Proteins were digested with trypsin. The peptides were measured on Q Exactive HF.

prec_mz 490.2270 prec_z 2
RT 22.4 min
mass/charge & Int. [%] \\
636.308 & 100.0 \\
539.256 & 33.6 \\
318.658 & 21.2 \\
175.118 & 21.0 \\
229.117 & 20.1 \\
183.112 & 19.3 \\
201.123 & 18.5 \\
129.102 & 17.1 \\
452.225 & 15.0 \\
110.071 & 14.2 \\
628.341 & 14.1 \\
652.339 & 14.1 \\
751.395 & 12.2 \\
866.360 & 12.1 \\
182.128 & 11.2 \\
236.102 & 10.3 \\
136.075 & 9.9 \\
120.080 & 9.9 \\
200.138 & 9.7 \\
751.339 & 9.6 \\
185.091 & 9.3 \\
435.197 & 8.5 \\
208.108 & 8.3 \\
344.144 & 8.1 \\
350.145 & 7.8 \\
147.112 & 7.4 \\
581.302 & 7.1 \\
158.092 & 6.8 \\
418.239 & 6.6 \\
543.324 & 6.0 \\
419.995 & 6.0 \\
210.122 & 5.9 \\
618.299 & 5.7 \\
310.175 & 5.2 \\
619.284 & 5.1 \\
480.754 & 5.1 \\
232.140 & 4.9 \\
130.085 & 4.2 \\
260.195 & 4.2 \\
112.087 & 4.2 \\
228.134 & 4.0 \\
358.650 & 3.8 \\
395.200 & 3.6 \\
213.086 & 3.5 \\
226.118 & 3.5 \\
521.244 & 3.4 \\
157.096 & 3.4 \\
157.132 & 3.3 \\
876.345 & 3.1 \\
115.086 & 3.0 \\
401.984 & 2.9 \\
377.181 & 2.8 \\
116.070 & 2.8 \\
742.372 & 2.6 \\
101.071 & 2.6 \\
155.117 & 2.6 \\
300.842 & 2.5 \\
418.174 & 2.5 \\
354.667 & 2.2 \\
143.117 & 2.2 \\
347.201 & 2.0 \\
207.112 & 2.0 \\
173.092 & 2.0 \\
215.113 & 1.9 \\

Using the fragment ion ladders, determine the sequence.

The precursor m/z of 490.2270 at charge 2+ translates to a neutral mass of 978.439 Da.

y ions: C-terminus first, starting mass water plus a proton (19.018):
y1 175.118: +156.100 = R
y2 232.140: +57.022 = G
y3 395.200: +163.060 = Y
y4 452.225: +57.025 = G
y5 539.256: +87.031 = S
y6 636.308: +97.052 = P
y7 751.339: +115.031 = D
y8 866.360: +115.021 = D
The last y ion falls 113.09 short of MH+, which corresponds to L/I

b-ion ladder, read starting at the N-terminus, from a single proton (1.007):
b2 229.117: +228.110 = a gap that fits D + L/I, or E + V, or M + P (order open)
b3 344.144: +115.027 = D

The peptide that matches is LDDPSGYGR, with a calculated mass of 978.441 Da. Telling L from I takes more than these masses.

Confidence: 0.99
Labelled peaks: y1 (175.118) | y2 (232.140) | y3 (395.200) | y4 (452.225) | y5 (539.256) | y6 (636.308) | y6 2+ (318.658) | y7 (751.339) | y8 (866.360) | b2 (229.117) | b3 (344.144) | y1-NH3 (158.092) | y2-NH3 (215.113) | y4-NH3 (435.197) | y5-H2O (521.244) | y6-H2O (618.299) | y6-NH3 (619.284) | a2 (201.123) | int. PS-CO (157.096) | int. PS (185.091) | int. DP (213.086) | immonium R-NH3 (112.087) | immonium Y (136.075)